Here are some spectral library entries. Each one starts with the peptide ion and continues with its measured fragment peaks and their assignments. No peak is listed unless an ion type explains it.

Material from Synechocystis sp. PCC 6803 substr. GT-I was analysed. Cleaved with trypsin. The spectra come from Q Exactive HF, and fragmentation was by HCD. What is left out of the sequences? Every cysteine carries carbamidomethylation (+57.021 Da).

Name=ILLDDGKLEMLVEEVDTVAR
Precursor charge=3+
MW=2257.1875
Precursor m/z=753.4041
peak         mz           INTENSITY    Annotation
---------------------------------------------------
1            175.119      15           y1
2            199.181      94           a2
3            227.175      58           b2
4            246.156      14           y2
5            342.203      13           internal LLD
6            345.226      11           y3
7            446.272      38           y4
8            561.300      46           y5
9            564.801      5            b10(2+)
10           660.364      46           y6
11           789.413      61           y7
12           868.513      5            b8
13           900.444      13           y8-H2O
14           918.453      100          y8
15           959.976      6            y17(2+)
16           997.555      19           b9
17           1016.516     39           y18(2+)
18           1017.520     78           y9
19           1128.599     36           b10
20           1130.606     19           y10
21           1241.677     22           b11
22           1243.645     5            y11-H2O
23           1261.645     17           y11
24           1390.689     19           y12
25           1503.768     12           y13
Match confidence: secure